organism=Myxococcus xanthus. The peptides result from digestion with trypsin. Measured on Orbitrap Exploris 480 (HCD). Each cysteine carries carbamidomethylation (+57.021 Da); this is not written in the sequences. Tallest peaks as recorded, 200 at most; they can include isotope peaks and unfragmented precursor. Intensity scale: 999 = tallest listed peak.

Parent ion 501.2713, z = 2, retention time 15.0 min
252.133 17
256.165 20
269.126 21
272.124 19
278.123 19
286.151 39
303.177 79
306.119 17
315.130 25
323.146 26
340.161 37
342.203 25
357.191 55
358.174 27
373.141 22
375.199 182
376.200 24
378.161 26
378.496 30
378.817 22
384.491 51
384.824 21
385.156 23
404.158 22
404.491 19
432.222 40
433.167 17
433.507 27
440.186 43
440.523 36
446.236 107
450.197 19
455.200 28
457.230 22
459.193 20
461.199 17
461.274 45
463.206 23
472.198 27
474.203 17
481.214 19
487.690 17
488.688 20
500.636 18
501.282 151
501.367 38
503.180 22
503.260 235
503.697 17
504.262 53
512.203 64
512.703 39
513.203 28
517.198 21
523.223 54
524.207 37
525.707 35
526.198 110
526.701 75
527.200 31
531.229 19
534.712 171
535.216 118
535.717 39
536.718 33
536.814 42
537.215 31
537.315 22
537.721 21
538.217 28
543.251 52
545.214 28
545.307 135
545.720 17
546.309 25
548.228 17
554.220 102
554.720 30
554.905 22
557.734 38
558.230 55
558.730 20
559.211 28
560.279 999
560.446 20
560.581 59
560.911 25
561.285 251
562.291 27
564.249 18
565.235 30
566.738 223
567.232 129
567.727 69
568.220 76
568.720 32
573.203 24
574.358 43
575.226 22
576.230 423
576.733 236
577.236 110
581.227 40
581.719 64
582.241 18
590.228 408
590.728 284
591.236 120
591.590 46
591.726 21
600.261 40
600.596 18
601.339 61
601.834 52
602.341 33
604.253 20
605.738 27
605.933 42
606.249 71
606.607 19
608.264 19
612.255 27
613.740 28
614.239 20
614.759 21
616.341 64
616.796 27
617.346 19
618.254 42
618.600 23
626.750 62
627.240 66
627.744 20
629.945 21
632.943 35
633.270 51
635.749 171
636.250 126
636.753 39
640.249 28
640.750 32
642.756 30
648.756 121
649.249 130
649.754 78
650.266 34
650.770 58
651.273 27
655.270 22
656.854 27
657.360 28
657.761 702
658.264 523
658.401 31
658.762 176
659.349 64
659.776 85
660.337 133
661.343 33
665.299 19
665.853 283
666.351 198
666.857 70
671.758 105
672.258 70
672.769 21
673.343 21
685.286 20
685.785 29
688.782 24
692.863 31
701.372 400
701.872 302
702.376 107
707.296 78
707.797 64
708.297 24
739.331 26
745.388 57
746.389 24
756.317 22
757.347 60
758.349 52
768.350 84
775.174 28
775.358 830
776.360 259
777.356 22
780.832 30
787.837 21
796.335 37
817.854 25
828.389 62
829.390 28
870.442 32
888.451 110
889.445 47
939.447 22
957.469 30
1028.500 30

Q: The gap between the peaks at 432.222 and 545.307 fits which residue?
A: gap=113.085; residue=leucine or isoleucine (L/I); residue mass=113.084

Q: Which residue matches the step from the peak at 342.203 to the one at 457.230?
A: A gap of 115.027 fits aspartate (D), residue mass 115.027.

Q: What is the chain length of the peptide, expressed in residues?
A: Residue count: 8.

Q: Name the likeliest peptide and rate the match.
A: LIDDLEQR (0.90)

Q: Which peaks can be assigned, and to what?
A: 775.358 is y6; 776.360 is y6 isotope; 545.307 is y4; 660.337 is y5; 888.451 is y7; 303.177 is y2; 757.347 is y6-H2O; 758.349 is y6-H2O isotope; 432.222 is y3; 286.151 is y2-NH3; 661.343 is y5 isotope; 870.442 is y7-H2O; 342.203 is b3; 546.309 is y4 isotope; 457.230 is b4

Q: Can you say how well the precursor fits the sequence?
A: Compared with the calculated m/z (501.2667), the error amounts to +9.1 ppm.